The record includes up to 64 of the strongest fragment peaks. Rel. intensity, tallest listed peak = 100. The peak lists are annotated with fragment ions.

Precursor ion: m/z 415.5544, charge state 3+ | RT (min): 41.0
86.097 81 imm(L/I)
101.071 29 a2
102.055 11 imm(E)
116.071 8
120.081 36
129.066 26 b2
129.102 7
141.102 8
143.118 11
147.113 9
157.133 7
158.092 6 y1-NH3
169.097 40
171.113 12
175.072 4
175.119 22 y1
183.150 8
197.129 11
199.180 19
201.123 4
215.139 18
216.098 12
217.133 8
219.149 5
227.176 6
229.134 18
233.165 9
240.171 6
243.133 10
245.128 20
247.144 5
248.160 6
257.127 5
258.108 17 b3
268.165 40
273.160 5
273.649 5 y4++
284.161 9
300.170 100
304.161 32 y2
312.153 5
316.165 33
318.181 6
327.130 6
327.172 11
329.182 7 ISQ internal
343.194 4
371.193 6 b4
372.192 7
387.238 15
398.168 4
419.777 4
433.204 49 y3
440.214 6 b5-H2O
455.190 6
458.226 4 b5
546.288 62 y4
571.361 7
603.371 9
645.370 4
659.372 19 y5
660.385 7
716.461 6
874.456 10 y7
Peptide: GAEISQILEER (confident)
Modifications: none; Molecular formula: C52H89N15O20; Monoisotopic mass: 1243.6408 Da; Precursor error: +0.4 ppm; Intensity explained: 40%; Protein: ATP synthase subunit alpha (PSYICH_LOCUS15136, A0A9P0DC57); Measured neutral mass: 1243.641 Da; Stretches of unproven order: G1-A2

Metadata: Sample origin: Psylliodes chrysocephalus. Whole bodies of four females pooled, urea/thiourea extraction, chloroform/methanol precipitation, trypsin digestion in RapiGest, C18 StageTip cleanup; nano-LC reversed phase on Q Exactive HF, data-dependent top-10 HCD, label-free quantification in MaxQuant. The sample: material: whole body, adult females (pool of 4). Proteins were digested with trypsin. How were the ions fragmented? By HCD.